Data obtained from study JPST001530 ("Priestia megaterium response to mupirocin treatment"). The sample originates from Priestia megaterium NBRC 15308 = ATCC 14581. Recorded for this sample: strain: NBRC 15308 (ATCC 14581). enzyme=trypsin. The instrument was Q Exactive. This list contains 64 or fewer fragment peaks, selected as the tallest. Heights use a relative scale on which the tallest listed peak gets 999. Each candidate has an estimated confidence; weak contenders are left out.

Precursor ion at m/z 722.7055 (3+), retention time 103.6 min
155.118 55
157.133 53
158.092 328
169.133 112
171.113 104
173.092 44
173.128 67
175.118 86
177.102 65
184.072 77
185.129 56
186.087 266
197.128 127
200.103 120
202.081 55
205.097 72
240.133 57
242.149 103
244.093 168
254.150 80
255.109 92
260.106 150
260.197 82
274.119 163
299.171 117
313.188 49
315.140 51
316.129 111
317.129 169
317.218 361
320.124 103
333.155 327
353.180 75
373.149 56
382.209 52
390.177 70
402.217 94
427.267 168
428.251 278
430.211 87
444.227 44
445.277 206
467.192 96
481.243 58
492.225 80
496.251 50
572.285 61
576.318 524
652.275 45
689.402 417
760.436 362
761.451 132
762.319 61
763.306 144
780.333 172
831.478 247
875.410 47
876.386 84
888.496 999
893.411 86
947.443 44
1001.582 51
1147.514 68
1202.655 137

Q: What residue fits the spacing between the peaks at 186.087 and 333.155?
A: The gap comes to 147.068. The residue that fits is phenylalanine (F), residue mass 147.068.

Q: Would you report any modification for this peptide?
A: None to report.

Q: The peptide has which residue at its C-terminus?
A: It is lysine (K).

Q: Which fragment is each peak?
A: 260.197 = y2; 317.218 = y3; 445.277 = y4; 576.318 = y5; 689.402 = y6; 760.436 = y7; 831.478 = y8; 888.496 = y9; 1001.582 = y10; 1202.655 = y13; 186.087 = b2; 333.155 = b3; 390.177 = b4; 652.275 = b6; 780.333 = b7; 893.411 = b8; 427.267 = y4-H2O; 428.251 = y4-NH3; 316.129 = b3-NH3; 373.149 = b4-NH3; 762.319 = b7-H2O; 763.306 = b7-NH3; 875.410 = b8-H2O; 876.386 = b8-NH3; 1147.514 = b12-H2O; 158.092 = a2; 157.133 = internal IA-CO; 171.113 = internal LG; 177.102 = internal FG-CO; 184.072 = internal GGS-H2O; 185.129 = internal IA; 200.103 = internal GAA; 202.081 = internal GGS; 205.097 = internal FG; 242.149 = internal QI; 244.093 = internal DQ; 260.106 = internal MQ; 299.171 = internal QGI; 313.188 = internal QIA; 317.129 = internal MQG; 320.124 = internal GFD; 430.211 = internal LMQG; 444.227 = internal ALMQ; 467.192 = internal FGFD

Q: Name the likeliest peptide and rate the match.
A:
* NAFGFDQIAGGSLGAALMQGIK - near certain, 99%

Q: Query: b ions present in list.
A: b2, b3, b4, b6, b7 and b8.